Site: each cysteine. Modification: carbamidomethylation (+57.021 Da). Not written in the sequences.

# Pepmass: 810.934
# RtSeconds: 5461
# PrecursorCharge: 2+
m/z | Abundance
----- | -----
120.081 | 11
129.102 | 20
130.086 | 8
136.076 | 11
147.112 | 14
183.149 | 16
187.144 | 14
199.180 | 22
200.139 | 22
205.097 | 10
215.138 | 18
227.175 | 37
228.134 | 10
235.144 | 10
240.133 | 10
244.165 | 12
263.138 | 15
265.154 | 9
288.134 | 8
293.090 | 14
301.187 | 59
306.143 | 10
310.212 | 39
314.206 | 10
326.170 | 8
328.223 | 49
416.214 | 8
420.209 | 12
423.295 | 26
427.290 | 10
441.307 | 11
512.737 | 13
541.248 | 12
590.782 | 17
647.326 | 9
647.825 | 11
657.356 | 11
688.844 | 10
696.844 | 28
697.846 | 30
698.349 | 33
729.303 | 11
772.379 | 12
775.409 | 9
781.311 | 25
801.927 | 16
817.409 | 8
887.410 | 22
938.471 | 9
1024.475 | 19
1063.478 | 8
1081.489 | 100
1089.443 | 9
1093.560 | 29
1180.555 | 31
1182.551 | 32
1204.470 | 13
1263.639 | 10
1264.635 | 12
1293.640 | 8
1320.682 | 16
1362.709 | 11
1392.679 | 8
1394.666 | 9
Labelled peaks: 147.112 (y1 +K) | 244.165 (y2 +P) | 301.187 (y3 +G) | 416.214 (y4 +D) | 657.356 (y6 +QL) | 772.379 (y7 +D) | 887.410 (y8 +D) | 1024.475 (y9 +H) | 512.737 (y9(2+)) | 1081.489 (y10 +G) | 541.248 (y10(2+)) | 1180.555 (y11 +V) | 590.782 (y11(2+)) | 1293.640 (y12 +L) | 647.326 (y12(2+)) | 697.846 (y13(2+) +T) | 227.175 (b2 +LL) | 328.223 (b3 +T) | 441.307 (b4 +L) | 1320.682 (b12) | 129.102 (y1-18) | 130.086 (y1-17) | 1063.478 (y10-18) | 688.844 (y13-18(2+)) | 310.212 (b3-18) | 423.295 (b4-18) | 199.180 (a2) | 801.927 (p-18(2+)) | 187.144 (int(LT-28)) | 215.138 (int(LT)) | 314.206 (int(TLV)) | 427.290 (int(LTLV)) | 647.825 (y12(2+) M+1) | 698.349 (y13(2+) M+1)
Shortlist:
1) LLTLVGHDDQLDGPK - confident, 99%
Mods: none; Elemental formula: C71H117N19O24; Theoretical neutral mass: 1619.8519 Da; Intensity explained: 65%; Bonds covered: 12 of 14; Source protein: Origin recognition complex subunit 5 (ORC5, O43913); Organism: Homo sapiens; Order not fixed by the main ion series: Q10-L11
Probable second peptide in the scan: TEPIDEYCVQQLK/2 at m/z 811.89, with 775.409 (y6) | 938.471 (y7) | 1182.551 (y9) | 1392.679 (y11)

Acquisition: organism=Homo sapiens. Sample details: strain: K562; treatment: none (nuclear proteome); extract: nuclear extract, FASP digest; method: label-free, SAX fractionation; fraction: SAX pH 6. Fragmentation used: HCD.